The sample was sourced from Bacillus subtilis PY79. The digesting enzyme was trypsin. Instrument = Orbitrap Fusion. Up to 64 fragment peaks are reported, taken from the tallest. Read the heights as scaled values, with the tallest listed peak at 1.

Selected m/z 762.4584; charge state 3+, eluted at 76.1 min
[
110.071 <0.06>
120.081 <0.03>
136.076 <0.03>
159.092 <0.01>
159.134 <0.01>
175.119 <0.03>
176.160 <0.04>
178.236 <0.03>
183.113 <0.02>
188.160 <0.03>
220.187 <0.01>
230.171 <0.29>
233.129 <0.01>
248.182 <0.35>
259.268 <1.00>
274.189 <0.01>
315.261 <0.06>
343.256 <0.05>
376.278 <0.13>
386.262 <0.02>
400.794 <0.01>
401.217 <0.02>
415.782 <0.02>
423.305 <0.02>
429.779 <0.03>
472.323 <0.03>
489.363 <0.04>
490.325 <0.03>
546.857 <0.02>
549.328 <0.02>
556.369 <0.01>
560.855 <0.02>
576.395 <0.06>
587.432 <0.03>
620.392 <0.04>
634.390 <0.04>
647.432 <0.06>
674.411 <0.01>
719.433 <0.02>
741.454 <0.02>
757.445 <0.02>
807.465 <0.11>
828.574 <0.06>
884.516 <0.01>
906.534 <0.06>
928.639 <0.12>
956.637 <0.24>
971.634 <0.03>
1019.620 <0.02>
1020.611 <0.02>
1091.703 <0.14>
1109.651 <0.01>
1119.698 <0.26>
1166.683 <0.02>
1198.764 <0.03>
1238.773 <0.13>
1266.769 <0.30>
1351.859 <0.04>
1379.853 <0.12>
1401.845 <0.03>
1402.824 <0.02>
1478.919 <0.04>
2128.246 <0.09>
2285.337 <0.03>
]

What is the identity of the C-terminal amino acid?
K, lysine.

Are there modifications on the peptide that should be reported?
Yes (a TMT 6/10/11-plex tag on the N-terminus, a TMT 6/10/11-plex tag on K2, carbamidomethylation on C9 and a TMT 6/10/11-plex tag on K13).

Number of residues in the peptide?
Length: 13 residues.

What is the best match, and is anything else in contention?
[+229.1629]-LK[+229.1629]QQYFLVC[+57.0215]ASLK[+229.1629] [confident, 99%]

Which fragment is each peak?
376.278 is y1, 489.363 is y2, 576.395 is y3, 647.432 is y4, 807.465 is y5, 906.534 is y6, 1019.620 is y7, 1166.683 is y8, 343.256 is b1, 828.574 is b3, 956.637 is b4, 1119.698 is b5, 1266.769 is b6, 1379.853 is b7, 1478.919 is b8, 315.261 is a1, 928.639 is a4, 1091.703 is a5, 1238.773 is a6, 1351.859 is a7, 120.081 is F immonium, 136.076 is Y immonium, 230.171 is tag ion

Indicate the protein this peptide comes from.
Glycogen phosphorylase (glgP, P39123), residues 270 to 282.

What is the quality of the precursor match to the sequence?
The calculated m/z is 762.4601, so the error is -2.3 ppm.